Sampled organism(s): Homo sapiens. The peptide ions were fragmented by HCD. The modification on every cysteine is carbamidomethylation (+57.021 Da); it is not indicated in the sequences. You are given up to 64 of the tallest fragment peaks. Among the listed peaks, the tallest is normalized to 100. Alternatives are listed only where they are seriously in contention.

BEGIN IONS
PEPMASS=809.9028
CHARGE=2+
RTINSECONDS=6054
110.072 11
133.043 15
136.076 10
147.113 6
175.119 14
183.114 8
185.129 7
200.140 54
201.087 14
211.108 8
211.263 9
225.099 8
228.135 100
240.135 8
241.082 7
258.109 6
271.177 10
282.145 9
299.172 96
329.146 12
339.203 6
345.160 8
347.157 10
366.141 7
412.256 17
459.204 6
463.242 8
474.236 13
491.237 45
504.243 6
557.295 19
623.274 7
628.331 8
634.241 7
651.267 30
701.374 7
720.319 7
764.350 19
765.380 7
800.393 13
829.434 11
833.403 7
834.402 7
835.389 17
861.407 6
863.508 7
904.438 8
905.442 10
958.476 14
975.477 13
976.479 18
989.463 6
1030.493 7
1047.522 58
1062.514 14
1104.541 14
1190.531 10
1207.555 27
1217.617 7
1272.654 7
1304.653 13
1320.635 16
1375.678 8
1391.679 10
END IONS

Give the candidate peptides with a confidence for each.
NLALCPANHAPLQEA, secure, 99%

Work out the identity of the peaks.
imm H (110.072) | imm C(cam) (133.043) | int(LA) (185.129) | a2+ (200.140) | y2-H2O+ (201.087) | b2-NH3+ (211.108) | b2+ (228.135) | int(QE) (258.109) | a3+ (271.177) | b3-NH3+ (282.145) | b3+ (299.172) | y3-H2O+ (329.146) | int(PLQ) (339.203) | int(ALC) (345.160) | y3+ (347.157) | b4+ (412.256) | int(PANHA) (491.237) | y5+ (557.295) | y6+ (628.331) | y10-NH3+ (1030.493) | y10+ (1047.522) | b10+ (1062.514) | y11-NH3+ (1190.531) | y11+ (1207.555) | b12+ (1272.654) | y12+ (1320.635) | y13+ (1391.679)